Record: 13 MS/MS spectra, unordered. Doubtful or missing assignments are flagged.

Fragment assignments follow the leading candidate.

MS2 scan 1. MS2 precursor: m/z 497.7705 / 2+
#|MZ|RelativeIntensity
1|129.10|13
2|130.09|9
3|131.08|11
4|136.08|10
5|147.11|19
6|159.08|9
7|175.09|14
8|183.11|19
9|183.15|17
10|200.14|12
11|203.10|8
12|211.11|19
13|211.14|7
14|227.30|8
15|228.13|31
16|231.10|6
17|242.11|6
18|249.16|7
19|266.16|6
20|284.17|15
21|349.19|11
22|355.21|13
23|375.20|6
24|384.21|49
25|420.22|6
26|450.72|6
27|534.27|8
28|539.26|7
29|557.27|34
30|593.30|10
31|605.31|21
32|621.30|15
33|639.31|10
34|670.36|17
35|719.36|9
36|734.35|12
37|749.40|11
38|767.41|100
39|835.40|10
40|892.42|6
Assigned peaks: 129.10 = y1-H2O | 130.09 = y1-NH3 | 147.11 = y1 | 183.15 = internal PL-CO | 200.14 = a2 | 211.11 = b2-NH3 | 211.14 = internal PL | 228.13 = b2 | 266.16 = y2-H2O | 284.17 = y2 | 355.21 = y3 | 375.20 = y7-H2O++ | 384.21 = y7++ | 539.26 = y5-H2O | 557.27 = y5 | 621.30 = internal PLSDAH | 670.36 = y6 | 749.40 = y7-H2O | 767.41 = y7
ID: INPLSDAHK, 99%

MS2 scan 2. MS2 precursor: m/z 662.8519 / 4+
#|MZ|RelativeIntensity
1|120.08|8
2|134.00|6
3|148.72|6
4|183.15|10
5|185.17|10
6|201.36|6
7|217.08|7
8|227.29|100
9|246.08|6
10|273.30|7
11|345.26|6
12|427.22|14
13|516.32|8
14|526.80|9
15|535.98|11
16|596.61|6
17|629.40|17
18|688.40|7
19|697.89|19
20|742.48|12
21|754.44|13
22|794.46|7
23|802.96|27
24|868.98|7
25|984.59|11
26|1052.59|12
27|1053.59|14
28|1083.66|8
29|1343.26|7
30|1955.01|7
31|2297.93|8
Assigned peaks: 427.22 = internal PLTD | 526.80 = y9++ | 688.40 = y6 | 697.89 = y13++ | 754.44 = y14++ | 794.46 = y15-NH3++ | 802.96 = y15++ | 1052.59 = y9 | 1053.59 = y9 13C
ID: MGNALPLTDMPLGTAIHNIEITLGR, 60%

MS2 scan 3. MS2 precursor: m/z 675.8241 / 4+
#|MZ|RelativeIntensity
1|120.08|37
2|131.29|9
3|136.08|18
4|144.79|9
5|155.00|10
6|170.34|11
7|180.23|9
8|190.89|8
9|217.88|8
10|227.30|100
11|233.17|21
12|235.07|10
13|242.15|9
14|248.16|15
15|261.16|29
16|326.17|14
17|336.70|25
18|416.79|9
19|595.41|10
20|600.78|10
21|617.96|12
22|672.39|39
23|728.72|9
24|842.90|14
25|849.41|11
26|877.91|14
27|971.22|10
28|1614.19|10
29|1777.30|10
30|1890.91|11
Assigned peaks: 120.08 = immonium F | 233.17 = a2 | 248.16 = y2 | 261.16 = b2 | 326.17 = internal DPL | 336.70 = y6++ | 617.96 = y16+++ | 672.39 = y6 | 849.41 = b7 | 877.91 = y15++
ID: LFIQTMDPADEDKFDFDPLDVTK, 60%

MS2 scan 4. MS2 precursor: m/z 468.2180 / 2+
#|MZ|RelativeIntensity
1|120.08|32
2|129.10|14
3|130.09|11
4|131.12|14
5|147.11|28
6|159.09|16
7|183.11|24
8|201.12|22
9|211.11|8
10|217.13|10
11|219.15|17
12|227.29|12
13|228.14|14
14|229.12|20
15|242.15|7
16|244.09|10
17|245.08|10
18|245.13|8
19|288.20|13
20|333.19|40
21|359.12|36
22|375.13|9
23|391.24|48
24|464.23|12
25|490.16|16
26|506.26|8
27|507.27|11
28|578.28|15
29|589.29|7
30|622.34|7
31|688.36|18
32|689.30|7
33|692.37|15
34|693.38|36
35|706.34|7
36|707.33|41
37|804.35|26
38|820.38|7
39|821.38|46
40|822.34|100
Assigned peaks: 129.10 = y1-H2O | 130.09 = y1-NH3 | 147.11 = y1 | 159.09 = immonium W | 201.12 = a2 | 211.11 = b2-H2O | 229.12 = b2 | 333.19 = y2 | 359.12 = internal DEN | 375.13 = internal ENM | 464.23 = y3 | 490.16 = internal DENM | 578.28 = y4 | 822.34 = y6
ID: IDENMWK, 99%

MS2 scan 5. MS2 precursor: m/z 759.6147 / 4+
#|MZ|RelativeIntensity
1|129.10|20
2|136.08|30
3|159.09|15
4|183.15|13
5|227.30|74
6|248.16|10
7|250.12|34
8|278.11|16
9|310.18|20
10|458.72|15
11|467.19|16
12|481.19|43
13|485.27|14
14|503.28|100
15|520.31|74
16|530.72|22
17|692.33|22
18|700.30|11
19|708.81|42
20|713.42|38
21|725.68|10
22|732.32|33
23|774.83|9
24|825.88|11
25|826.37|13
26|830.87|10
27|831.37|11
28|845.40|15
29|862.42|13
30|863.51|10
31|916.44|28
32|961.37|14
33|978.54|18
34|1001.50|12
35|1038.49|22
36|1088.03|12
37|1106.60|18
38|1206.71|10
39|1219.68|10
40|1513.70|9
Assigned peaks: 129.10 = y1-H2O | 159.09 = immonium W | 248.16 = y2 | 458.72 = b9++ | 485.27 = y5-H2O | 503.28 = y5 | 692.33 = b19+++ | 713.42 = y7 | 732.32 = b7 | 825.88 = y15++ | 826.37 = y15++ 13C | 845.40 = b8 | 862.42 = y8 | 916.44 = b9
ID: KGC[+45.9877]TPAQLALAWVHHQGDDVC[+45.9877]PIPGTTK, 90%

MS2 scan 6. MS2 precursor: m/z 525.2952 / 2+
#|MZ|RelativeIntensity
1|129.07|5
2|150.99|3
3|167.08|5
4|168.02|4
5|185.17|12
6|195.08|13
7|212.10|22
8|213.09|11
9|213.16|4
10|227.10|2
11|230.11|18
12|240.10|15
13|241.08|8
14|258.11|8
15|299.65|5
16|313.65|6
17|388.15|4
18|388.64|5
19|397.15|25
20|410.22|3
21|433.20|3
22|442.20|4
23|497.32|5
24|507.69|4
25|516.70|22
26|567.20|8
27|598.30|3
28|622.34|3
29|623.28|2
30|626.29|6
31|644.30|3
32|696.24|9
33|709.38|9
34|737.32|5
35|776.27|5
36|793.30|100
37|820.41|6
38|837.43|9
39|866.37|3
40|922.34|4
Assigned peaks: 185.17 = a2 | 213.16 = b2 | 410.22 = y8-H2O++ | 622.34 = y6 | 709.38 = y7 | 820.41 = y8-NH3 | 837.43 = y8
ID: VLQSSSSTLK, 90%

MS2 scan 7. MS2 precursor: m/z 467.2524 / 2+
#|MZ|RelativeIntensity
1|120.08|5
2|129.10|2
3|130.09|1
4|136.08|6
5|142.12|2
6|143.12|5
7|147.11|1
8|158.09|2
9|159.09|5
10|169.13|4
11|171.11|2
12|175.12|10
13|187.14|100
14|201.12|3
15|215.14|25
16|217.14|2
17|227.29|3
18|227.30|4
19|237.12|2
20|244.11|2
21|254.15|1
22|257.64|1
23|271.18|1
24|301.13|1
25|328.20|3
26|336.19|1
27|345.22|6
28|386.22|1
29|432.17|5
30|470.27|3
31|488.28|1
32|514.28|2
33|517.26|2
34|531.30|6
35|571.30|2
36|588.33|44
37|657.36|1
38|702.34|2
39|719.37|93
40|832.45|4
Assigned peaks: 143.12 = internal GI-CO | 158.09 = y1-NH3 | 159.09 = immonium W | 171.11 = internal GI | 175.12 = y1 | 187.14 = a2 | 215.14 = b2 | 244.11 = internal GW | 257.64 = y4-NH3++ | 271.18 = y2-NH3 | 301.13 = internal GWG | 328.20 = y3-NH3 | 345.22 = y3 | 432.17 = internal MGWG | 514.28 = y4-NH3 | 531.30 = y4 | 571.30 = y5-NH3 | 588.33 = y5 | 702.34 = y6-NH3 | 719.37 = y6 | 832.45 = y7
ID: TLMGWGIR, 99%

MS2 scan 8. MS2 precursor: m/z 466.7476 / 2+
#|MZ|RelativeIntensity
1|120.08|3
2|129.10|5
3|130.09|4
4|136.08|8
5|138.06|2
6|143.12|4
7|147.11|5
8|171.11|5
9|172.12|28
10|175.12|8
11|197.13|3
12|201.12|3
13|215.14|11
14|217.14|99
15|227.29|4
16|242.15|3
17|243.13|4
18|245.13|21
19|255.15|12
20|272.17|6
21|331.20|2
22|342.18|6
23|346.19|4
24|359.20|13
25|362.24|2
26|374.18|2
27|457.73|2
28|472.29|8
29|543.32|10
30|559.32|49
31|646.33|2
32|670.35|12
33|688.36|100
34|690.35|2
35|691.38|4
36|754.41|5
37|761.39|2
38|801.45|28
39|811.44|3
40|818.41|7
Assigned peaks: 175.12 = y1 | 201.12 = internal SI | 215.14 = internal LE-CO | 217.14 = a2 | 243.13 = internal LE | 245.13 = b2 | 255.15 = y2-NH3 | 272.17 = y2 | 342.18 = y3-NH3 | 359.20 = y3 | 374.18 = b3 | 472.29 = y4 | 559.32 = y5 | 670.35 = y6-H2O | 688.36 = y6 | 801.45 = y7
ID: MLESISPR, 99%

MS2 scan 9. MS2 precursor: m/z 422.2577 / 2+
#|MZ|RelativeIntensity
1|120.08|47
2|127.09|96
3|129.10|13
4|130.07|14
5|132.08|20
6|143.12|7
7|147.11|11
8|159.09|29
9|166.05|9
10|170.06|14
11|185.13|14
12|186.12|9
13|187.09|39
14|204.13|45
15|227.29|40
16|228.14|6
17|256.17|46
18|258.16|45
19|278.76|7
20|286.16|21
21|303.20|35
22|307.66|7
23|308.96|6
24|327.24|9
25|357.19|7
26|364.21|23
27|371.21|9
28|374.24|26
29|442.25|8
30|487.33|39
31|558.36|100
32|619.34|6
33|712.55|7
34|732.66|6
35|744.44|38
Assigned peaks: 129.10 = y1-H2O | 147.11 = y1 | 159.09 = immonium W | 185.13 = internal AL | 186.12 = y2-H2O | 204.13 = y2 | 228.14 = internal AVG | 256.17 = internal ALA | 258.16 = a2 | 286.16 = b2 | 303.20 = y3 | 357.19 = b3 | 364.21 = y7-NH3++ | 371.21 = internal WAL | 374.24 = y4 | 442.25 = internal WALA | 487.33 = y5 | 558.36 = y6 | 744.44 = y7
ID: VWALAVGK, 99%

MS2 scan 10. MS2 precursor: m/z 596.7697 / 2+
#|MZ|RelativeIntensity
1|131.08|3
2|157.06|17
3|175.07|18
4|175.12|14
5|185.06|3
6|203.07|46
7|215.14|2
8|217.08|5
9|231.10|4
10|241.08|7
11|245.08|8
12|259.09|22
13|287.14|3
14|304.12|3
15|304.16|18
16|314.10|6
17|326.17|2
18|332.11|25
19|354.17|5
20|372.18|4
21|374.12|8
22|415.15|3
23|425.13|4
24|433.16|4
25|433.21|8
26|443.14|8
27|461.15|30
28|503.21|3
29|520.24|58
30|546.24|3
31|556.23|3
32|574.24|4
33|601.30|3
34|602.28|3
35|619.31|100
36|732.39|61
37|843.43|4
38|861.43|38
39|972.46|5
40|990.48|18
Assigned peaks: 175.07 = a2 | 175.12 = y1 | 185.06 = b2-H2O | 203.07 = b2 | 217.08 = internal SE | 231.10 = internal EE-CO | 241.08 = internal EE-H2O | 245.08 = internal DE | 259.09 = internal EE | 287.14 = y2-NH3 | 304.12 = a3 | 304.16 = y2 | 314.10 = b3-H2O | 332.11 = b3 | 354.17 = internal EEI-H2O | 372.18 = internal EEI | 374.12 = internal DEE | 433.16 = a4 | 433.21 = y3 | 443.14 = b4-H2O | 461.15 = b4 | 503.21 = y4-NH3 | 520.24 = y4 | 546.24 = a5 | 556.23 = b5-H2O | 574.24 = b5 | 601.30 = y5-H2O | 602.28 = y5-NH3 | 619.31 = y5 | 732.39 = y6 | 843.43 = y7-H2O | 861.43 = y7 | 972.46 = y8-H2O | 990.48 = y8
ID: SDEEIVSEER, 99%

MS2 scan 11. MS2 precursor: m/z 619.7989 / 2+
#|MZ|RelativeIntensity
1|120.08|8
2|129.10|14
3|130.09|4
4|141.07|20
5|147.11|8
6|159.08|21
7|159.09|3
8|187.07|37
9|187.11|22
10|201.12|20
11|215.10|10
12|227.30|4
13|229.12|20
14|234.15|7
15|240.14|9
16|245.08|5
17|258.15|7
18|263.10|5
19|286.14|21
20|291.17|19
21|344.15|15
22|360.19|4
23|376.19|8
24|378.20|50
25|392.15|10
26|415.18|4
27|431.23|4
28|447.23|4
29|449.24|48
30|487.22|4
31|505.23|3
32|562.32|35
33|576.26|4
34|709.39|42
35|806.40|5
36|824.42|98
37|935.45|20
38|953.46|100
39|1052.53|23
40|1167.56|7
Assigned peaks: 120.08 = immonium F | 129.10 = y1-H2O | 130.09 = y1-NH3 | 147.11 = y1 | 159.08 = a2 | 187.07 = b2 | 187.11 = internal DV-CO | 201.12 = internal VE-CO | 215.10 = internal DV | 229.12 = internal VE | 234.15 = y2 | 245.08 = internal ED | 258.15 = a3 | 263.10 = internal DF | 286.14 = b3 | 291.17 = y3 | 344.15 = internal DVE | 360.19 = y4-H2O | 376.19 = internal DFL | 378.20 = y4 | 392.15 = internal EDF | 415.18 = b4 | 431.23 = y5-H2O | 447.23 = internal DFLA | 449.24 = y5 | 505.23 = internal EDFL | 562.32 = y6 | 709.39 = y7 | 806.40 = y8-H2O | 824.42 = y8 | 935.45 = y9-H2O | 953.46 = y9 | 1052.53 = y10 | 1167.56 = y11
ID: ADVEDFLASGSK, 99%

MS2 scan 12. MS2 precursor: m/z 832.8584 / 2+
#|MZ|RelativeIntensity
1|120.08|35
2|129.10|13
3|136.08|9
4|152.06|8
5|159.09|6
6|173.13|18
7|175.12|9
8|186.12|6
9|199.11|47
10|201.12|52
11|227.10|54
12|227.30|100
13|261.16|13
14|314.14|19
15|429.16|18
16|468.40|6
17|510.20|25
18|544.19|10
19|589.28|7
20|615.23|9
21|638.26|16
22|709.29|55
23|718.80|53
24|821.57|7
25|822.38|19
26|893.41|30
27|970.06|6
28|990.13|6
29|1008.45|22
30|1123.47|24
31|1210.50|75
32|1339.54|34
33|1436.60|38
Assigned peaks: 159.09 = immonium W | 175.12 = y1 | 199.11 = internal PE-CO | 201.12 = a2 | 227.10 = internal PE | 314.14 = internal PES | 429.16 = internal PESD | 510.20 = y3 | 544.19 = internal PESDD | 615.23 = internal PESDDA | 638.26 = y4 | 709.29 = y5 | 718.80 = y12++ | 822.38 = y6 | 893.41 = y7 | 1008.45 = y8 | 1123.47 = y9 | 1210.50 = y10 | 1339.54 = y11 | 1436.60 = y12
ID: DLPESDDAIAQWC[+45.9877]R, 99%

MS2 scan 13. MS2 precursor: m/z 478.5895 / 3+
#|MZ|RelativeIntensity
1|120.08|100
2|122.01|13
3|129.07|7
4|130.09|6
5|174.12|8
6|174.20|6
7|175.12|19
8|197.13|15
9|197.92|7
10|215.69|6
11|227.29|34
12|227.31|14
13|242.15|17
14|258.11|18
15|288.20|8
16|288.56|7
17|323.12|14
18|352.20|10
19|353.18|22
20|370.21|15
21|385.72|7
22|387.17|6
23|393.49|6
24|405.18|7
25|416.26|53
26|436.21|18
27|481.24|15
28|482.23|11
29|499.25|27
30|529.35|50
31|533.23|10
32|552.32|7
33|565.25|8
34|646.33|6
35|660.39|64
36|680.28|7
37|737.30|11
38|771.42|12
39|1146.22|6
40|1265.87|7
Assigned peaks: 120.08 = immonium F | 175.12 = y1 | 242.15 = b2 | 258.11 = internal QE | 288.20 = y2 | 352.20 = b3-H2O | 353.18 = b3-NH3 | 370.21 = b3 | 387.17 = internal QEF-H2O | 405.18 = internal QEF | 416.26 = y3 | 481.24 = b4-H2O | 482.23 = b4-NH3 | 499.25 = b4 | 529.35 = y4 | 533.23 = internal QEFQ | 646.33 = b5 | 660.39 = y5 | 771.42 = y6-NH3
ID: QIQEFQMIQIR, 99%

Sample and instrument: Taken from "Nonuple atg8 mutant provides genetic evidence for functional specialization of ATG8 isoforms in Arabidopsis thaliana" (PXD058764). The sample under study is from Arabidopsis thaliana. The study tests whether the nine ATG8 isoforms of Arabidopsis thaliana have specialised functions, using a nonuple atg8 mutant complemented with single isoforms. Proximity labelling proteomics (TurboID fused to ATG8A or ATG8H, with TurboID alone as control) in seedlings under nitrogen starvation or control medium identifies isoform-specific interactors. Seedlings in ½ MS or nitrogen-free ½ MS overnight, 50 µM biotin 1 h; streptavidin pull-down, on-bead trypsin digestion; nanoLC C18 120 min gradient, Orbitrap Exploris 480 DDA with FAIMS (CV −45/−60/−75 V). Sample conditions: strain: Col-0; material: seedlings, 7-day-old; extract: streptavidin pull-down of biotinylated proteins, on-bead trypsin digest. Cleaved with trypsin. The mass spectrometer used was Orbitrap Exploris 480, with HCD as the fragmentation method.